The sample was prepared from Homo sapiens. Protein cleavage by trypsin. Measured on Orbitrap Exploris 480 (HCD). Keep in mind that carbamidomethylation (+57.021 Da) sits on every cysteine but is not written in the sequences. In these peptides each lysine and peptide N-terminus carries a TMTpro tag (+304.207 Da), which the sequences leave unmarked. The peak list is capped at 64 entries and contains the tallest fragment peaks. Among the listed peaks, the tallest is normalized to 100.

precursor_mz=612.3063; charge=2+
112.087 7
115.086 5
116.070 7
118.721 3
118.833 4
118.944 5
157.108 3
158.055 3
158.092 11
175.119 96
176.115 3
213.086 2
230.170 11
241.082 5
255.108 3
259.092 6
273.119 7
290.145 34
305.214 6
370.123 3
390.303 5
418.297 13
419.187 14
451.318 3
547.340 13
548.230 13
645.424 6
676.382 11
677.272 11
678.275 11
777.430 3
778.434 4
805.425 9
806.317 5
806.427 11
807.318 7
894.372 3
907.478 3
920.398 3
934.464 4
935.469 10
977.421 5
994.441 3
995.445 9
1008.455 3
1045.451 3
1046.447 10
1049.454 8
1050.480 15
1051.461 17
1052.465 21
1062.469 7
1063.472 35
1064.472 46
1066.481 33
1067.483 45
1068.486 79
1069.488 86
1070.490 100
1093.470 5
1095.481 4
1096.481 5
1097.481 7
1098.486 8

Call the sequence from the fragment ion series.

The precursor m/z of 612.3063 at charge 2+ translates to a neutral mass of 1222.598 Da.

y series | from C-terminus | start H2O + H+ (19.018):
y1 175.119: +156.101 = R
y2 290.145: +115.026 = D
y3 419.187: +129.042 = E
y4 548.230: +129.043 = E
y5 677.272: +129.042 = E
y6 806.317: +129.045 = E
MH+ minus the last y ion: 417.29 = L/I with the terminal +304.21

Beginning at a proton (1.007), read the b ions from the N-terminus:
b1 418.297: +417.290 = L/I with the terminal +304.21
b2 547.340: +129.043 = E
b3 676.382: +129.042 = E
b4 805.425: +129.043 = E
b5 934.464: +129.039 = E
MH+ less water exceeds the last b ion by 271.13, corresponding to perhaps D + R (order unknown)

Record: peptide LEEEEDR, matched; mass 1222.600 Da, calculated. Note that the steps do not separate L from I.

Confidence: 99%
Fragment ions: 112.087 imm R-NH3; 157.108 y1-H2O; 158.092 y1-NH3; 175.119 y1; 273.119 y2-NH3; 290.145 y2; 305.214 cleaved tag; 390.303 a1; 418.297 b1; 419.187 y3; 547.340 b2; 548.230 y4; 676.382 b3; 677.272 y5; 777.430 a4; 805.425 b4; 806.317 y6; 934.464 b5